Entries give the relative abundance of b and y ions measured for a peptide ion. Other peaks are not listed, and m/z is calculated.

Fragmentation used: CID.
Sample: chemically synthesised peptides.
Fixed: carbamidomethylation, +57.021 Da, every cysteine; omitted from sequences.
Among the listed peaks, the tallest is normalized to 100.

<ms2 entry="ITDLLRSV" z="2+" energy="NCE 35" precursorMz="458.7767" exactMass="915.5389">
<mz>205.118 215.139 330.166 356.721 361.219 400.237 402.235 443.250 474.303 556.334 587.388 702.414 712.435 799.467 803.462</mz>
<rel_int>23 32 11 3 22 9 11 19 36 12 16 100 23 7 17</rel_int>
<label>"y2" "b2" "b3" "b6^2" "y3" "b7^2" "y7^2" "b4" "y4" "b5" "y5" "y6" "b6" "b7" "y7"</label>
</ms2>

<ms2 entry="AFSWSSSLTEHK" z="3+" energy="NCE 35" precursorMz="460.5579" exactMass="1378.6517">
<mz>219.113 444.725 514.262 537.764 581.280 654.815</mz>
<rel_int>11 4 2 9 100 3</rel_int>
<label>"b2" "y8^2" "y4" "y9^2" "y10^2" "y11^2"</label>
</ms2>

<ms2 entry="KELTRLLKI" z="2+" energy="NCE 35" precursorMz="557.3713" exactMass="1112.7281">
<mz>260.197 371.229 427.777 472.277 486.365 491.824 493.324 741.462 743.514 854.546 856.598 985.640</mz>
<rel_int>10 2 7 2 2 100 10 5 7 29 15 15</rel_int>
<label>"y2" "b3" "b7^2" "b4" "y4" "b8^2" "y8^2" "b6" "y6" "b7" "y7" "y8"</label>
</ms2>

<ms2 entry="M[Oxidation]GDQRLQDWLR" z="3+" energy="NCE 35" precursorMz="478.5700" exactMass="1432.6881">
<mz>175.119 205.064 288.203 302.629 320.091 359.188 423.200 474.282 493.780 557.809 589.309 615.323 630.296 643.834 717.335</mz>
<rel_int>11 11 11 11 16 5 11 11 16 100 42 26 26 68 16</rel_int>
<label>"y1" "b2" "y2" "b5^2" "b3" "y5^2" "b7^2" "y3" "y7^2" "y8^2" "y4" "y9^2" "b10^2" "y10^2" "b6"</label>
</ms2>

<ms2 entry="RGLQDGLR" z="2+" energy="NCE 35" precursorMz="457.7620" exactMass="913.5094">
<mz>175.119 294.659 327.214 345.224 351.201 570.299 588.310 627.321 701.394 740.405 758.416</mz>
<rel_int>13 1 3 98 3 100 2 7 3 17 10</rel_int>
<label>"y1" "y5^2" "b3" "y3" "y6^2" "b5" "y5" "b6" "y6" "b7" "y7"</label>
</ms2>

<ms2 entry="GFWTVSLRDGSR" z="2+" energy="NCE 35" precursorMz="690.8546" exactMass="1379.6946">
<mz>319.172 391.176 395.712 434.199 445.246 474.259 492.224 495.770 531.772 560.283 588.810 590.300 591.293 603.799 678.325 703.385 790.417 791.409 889.485 947.510 990.533 1062.537 1119.558 1206.590</mz>
<rel_int>55 3 2 6 4 7 6 3 1 2 10 3 10 1 2 2 4 1 1 8 5 100 1 9</rel_int>
<label>"y3" "b3" "y7^2" "y4" "y8^2" "b8^2" "b4" "y9^2" "b9^2" "b10^2" "y10^2" "y5" "b5" "b11^2" "b6" "y6" "y7" "b7" "y8" "b8" "y9" "b9" "b10" "b11"</label>
</ms2>

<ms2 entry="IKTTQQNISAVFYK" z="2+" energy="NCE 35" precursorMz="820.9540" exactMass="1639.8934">
<mz>242.186 310.176 343.234 444.282 457.245 464.267 543.301 556.313 572.340 592.835 599.317 627.350 649.841 666.370 700.399 714.382 747.901 764.412 814.442 827.466 927.526 941.509 1014.558 1069.568 1085.595 1184.663 1197.626 1298.674 1331.732 1399.722 1494.795</mz>
<rel_int>8 19 7 3 55 2 5 20 9 3 4 15 2 5 13 55 6 58 2 13 24 37 9 46 16 56 23 40 34 100 16</rel_int>
<label>"b2" "y2" "b3" "b4" "y3" "b8^2" "b10^2" "y4" "b5" "b11^2" "y10^2" "y5" "y11^2" "b12^2" "b6" "y6" "b13^2" "y13^2" "b7" "y7" "b8" "y8" "b9" "y9" "b10" "b11" "y10" "y11" "b12" "y12" "b13"</label>
</ms2>

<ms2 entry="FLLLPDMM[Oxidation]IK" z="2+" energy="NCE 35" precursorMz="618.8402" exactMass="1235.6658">
<mz>261.160 374.244 487.328 488.764 750.352 863.437 976.521 977.483 1090.568</mz>
<rel_int>14 33 32 6 100 21 24 7 1</rel_int>
<label>"b2" "b3" "b4" "y8^2" "y6" "y7" "y8" "b8" "b9"</label>
</ms2>